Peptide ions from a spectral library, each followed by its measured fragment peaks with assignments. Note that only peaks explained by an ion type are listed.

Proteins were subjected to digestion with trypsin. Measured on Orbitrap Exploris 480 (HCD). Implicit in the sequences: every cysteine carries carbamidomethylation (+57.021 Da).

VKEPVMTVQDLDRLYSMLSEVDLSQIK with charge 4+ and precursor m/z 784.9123
1) peak(129.102, 542) y1-H2O
2) peak(130.086, 96) y1-NH3
3) peak(136.076, 169) Imm-Y
4) peak(147.113, 206) y1
5) peak(169.135, 102) internal-PV-CO
6) peak(183.114, 104) internal-TV-H2O
7) peak(189.087, 159) internal-SE-CO
8) peak(197.128, 140) internal-PV
9) peak(199.072, 100) internal-SE-H2O
10) peak(201.123, 154) internal-TV
11) peak(216.098, 138) internal-SQ
12) peak(217.082, 303) internal-SE
13) peak(228.171, 233) b2
14) peak(229.119, 83) internal-DL
15) peak(260.197, 187) y2
16) peak(316.152, 70) internal-SEV
17) peak(329.184, 100) internal-TVQ
18) peak(339.203, 64) b3-H2O
19) peak(357.214, 349) b3
20) peak(371.231, 101) y3-NH3
21) peak(388.255, 132) y3
22) peak(431.176, 72) internal-SEVD
23) peak(444.211, 85) internal-TVQD
24) peak(475.288, 431) y4
25) peak(588.372, 416) y5
26) peak(684.378, 74) b6
27) peak(703.398, 1000) y6
28) peak(767.410, 90) b7-H2O
29) peak(802.466, 581) y7
30) peak(812.942, 162) b14^2
31) peak(884.487, 83) b8
32) peak(894.475, 171) b15^2
33) peak(928.985, 310) b16-H2O^2
34) peak(931.505, 256) y8
35) peak(937.990, 404) b16^2
36) peak(994.506, 108) b17-H2O^2
37) peak(995.004, 180) b17-NH3^2
38) peak(1000.526, 74) y9-H2O
39) peak(1003.509, 434) b17^2
40) peak(1018.545, 618) y9
41) peak(1060.051, 108) b18^2
42) peak(1094.567, 123) b19-H2O^2
43) peak(1103.566, 89) b19^2
44) peak(1127.574, 103) b10
45) peak(1131.628, 108) y10
46) peak(1159.079, 57) b20-H2O^2
47) peak(1168.094, 127) b20^2
Match probability: 0.99